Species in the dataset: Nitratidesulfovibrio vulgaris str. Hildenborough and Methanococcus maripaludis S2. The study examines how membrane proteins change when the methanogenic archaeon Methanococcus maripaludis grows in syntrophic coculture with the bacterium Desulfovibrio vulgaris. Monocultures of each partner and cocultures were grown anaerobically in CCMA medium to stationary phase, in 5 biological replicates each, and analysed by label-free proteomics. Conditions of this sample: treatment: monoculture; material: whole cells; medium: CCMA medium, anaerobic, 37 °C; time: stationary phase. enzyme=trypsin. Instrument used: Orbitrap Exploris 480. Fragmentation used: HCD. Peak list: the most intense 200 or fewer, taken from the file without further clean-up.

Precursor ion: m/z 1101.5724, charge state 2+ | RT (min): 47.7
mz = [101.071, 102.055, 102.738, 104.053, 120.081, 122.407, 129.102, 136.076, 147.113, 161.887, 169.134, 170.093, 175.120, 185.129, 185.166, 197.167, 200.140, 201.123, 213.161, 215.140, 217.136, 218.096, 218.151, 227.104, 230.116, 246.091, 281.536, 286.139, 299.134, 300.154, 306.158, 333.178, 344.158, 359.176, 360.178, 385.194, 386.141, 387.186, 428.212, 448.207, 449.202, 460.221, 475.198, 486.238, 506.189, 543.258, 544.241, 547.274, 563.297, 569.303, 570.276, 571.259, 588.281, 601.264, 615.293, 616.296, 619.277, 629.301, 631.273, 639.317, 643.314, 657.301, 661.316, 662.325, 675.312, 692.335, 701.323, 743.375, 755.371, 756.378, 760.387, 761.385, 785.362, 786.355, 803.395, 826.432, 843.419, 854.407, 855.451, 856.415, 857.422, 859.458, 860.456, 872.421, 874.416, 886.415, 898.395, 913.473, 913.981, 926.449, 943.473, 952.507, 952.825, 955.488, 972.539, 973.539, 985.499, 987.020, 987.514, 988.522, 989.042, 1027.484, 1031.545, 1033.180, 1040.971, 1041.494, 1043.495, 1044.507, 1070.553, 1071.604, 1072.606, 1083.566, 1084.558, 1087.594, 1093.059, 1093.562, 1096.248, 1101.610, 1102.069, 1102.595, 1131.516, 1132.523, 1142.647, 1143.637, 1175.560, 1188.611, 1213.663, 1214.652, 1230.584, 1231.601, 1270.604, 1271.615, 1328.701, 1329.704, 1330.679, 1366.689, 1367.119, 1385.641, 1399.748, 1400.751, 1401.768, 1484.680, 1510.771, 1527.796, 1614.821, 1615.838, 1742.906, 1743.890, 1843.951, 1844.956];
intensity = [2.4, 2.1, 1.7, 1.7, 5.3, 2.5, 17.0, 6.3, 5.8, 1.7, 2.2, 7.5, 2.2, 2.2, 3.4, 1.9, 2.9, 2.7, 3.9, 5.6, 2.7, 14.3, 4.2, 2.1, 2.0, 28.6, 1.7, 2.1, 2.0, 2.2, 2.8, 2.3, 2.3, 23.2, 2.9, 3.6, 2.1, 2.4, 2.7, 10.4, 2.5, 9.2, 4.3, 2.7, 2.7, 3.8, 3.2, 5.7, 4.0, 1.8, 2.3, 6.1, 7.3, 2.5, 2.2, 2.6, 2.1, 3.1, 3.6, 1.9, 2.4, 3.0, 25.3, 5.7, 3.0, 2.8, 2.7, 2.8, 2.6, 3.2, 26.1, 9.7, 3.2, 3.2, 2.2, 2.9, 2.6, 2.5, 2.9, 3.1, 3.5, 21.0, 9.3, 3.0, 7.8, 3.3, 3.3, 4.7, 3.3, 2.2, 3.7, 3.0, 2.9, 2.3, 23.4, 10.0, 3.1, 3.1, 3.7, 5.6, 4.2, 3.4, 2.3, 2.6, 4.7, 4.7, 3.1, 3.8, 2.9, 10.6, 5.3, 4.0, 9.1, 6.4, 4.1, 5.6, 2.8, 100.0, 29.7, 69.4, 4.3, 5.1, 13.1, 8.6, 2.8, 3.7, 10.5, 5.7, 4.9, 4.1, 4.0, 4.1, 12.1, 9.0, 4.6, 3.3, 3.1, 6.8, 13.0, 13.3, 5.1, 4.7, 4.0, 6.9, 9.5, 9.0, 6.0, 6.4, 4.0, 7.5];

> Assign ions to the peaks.
147.113 y1 +K | 218.151 y2 +A | 333.178 y3 +D | 448.207 y4 +D | 547.274 y5 +V | 661.316 y6 +N | 760.387 y7 +V | 859.458 y8 +V | 972.539 y9 +L | 1071.604 y10 +V | 1142.647 y11 +A | 1213.663 y12 +A | 1328.701 y13 +D | 1399.748 y14 +A | 1527.796 y15 +Q | 1614.821 y16 +S | 1742.906 y18 +GA | 1843.951 y19 +T | 246.091 b2 +NM | 359.176 b3 +I | 460.221 b4 +T | 588.281 b6 +GA | 675.312 b7 +S | 874.416 b9 +QA | 1131.516 b12 +DAA | 1230.584 b13 +V | 129.102 y1-H2O | 200.140 y2-H2O | 201.123 y2-NH3 | 643.314 y6-H2O | 1510.771 y15-NH3 | 913.473 y19-H2O++ | 570.276 b6-H2O | 571.259 b6-NH3 | 657.301 b7-H2O | 785.362 b8-H2O | 786.355 b8-NH3 | 856.415 b9-H2O | 218.096 a2 | 1093.059 p-NH3++ | 185.166 int VL-CO | 213.161 int VL | 215.140 int IT | 230.116 int TGA | 344.158 int GASQ | 428.212 int VNVD | 101.071 imm Q | 104.053 imm M | 360.178 b3 13C | 662.325 y6 13C | 761.385 y7 13C | 860.456 y8 13C | 913.981 y19-H2O++ 13C | 973.539 y9 13C | 1072.606 y10 13C | 1093.562 p-NH3++ 13C | 1132.523 b12 13C | 1329.704 y13 13C | 1400.751 y14 13C | 1615.838 y16 13C | 1844.956 y19 13C

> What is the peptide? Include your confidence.
#1 NMITGASQADAAVLVVNVDDAK 90%